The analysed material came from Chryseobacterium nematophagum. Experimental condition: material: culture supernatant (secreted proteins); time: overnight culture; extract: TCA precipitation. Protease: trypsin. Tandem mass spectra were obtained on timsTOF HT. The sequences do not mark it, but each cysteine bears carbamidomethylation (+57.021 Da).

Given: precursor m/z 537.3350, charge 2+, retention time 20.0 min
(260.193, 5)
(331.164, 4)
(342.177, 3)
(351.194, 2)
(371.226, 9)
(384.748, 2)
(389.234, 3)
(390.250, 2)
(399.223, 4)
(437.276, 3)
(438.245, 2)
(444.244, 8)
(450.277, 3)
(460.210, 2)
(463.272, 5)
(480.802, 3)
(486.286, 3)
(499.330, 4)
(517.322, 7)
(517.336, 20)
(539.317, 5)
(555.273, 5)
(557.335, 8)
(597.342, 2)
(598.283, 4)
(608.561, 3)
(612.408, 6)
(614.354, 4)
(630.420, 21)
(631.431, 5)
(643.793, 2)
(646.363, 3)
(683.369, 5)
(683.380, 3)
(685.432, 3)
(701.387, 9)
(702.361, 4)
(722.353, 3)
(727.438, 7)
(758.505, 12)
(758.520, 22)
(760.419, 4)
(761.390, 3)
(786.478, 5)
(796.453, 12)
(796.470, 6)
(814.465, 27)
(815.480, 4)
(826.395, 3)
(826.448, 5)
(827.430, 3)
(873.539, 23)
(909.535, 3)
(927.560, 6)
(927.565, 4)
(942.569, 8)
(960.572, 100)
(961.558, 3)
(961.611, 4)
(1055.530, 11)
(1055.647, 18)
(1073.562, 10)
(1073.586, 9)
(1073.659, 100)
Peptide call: ISDKLKEIK [0.99]
Molecular formula: C48H88N12O15
Calculated monoisotopic mass: 1072.6492 Da
Bonds covered: 8 of 8
Peak labels: {"960.572": "y8", "1073.659": "p", "814.465": "b7", "873.539": "y7", "758.520": "y6", "630.420": "y5", "517.336": "y4", "796.453": "b7-H2O", "371.226": "y3-H2O", "942.569": "y8-H2O", "444.244": "b4", "557.335": "b5", "927.560": "b8", "612.408": "y5-H2O", "786.478": "a7", "539.317": "b5-H2O", "260.193": "y2", "399.223": "b7-NH3++", "499.330": "y4-H2O", "331.164": "int(SDK)", "389.234": "y3", "437.276": "y7++", "685.432": "b6", "909.535": "b8-H2O"}